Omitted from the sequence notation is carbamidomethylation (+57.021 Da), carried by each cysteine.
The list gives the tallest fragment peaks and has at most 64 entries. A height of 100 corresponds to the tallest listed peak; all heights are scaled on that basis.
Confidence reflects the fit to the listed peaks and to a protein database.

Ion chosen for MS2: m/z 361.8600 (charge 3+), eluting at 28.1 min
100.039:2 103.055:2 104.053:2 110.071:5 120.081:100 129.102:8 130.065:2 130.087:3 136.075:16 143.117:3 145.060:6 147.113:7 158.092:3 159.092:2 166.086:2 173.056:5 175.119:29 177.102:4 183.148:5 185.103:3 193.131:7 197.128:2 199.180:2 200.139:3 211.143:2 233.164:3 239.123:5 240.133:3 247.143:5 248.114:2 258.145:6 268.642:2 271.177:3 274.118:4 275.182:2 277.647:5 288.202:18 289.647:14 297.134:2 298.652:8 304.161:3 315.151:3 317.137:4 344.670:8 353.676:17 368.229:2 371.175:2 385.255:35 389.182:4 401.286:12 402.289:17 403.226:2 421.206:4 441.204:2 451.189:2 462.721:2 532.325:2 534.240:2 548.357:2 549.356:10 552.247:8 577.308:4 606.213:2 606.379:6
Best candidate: KEMYFPIR (99%)
Mods: none
Theoretical neutral mass: 1082.5583 Da
Error: -0.1 ppm
Backbone bonds with an ion: 6 of 7
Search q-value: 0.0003
Order not fixed by the main ion series: K1-E2
Peaks accounted for: [(104.053, "immonium M"), (120.081, "immonium F"), (136.075, "immonium Y"), (158.092, "y1-NH3"), (175.119, "y1"), (183.148, "int(PI-CO)"), (193.131, "y3++"), (211.143, "int(PI)"), (240.133, "b2-H2O"), (258.145, "b2"), (271.177, "y2-NH3"), (288.202, "y2"), (368.229, "y3-NH3"), (371.175, "b3-H2O"), (385.255, "y3"), (389.182, "b3"), (532.325, "y4"), (534.240, "b4-H2O"), (552.247, "b4")]

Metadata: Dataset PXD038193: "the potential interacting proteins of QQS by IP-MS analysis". The specimen is from Arabidopsis thaliana. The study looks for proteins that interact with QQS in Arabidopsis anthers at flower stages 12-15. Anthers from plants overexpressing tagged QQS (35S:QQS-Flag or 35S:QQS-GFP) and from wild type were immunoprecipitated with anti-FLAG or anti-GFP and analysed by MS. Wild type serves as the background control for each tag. The sample: material: anthers; time: flower stage 12-15; genotype: QQS overexpression (35S:QQS-GFP); extract: anti-GFP immunoprecipitation. The peptides result from digestion with trypsin. Fragmentation was carried out by HCD, with LTQ as the instrument.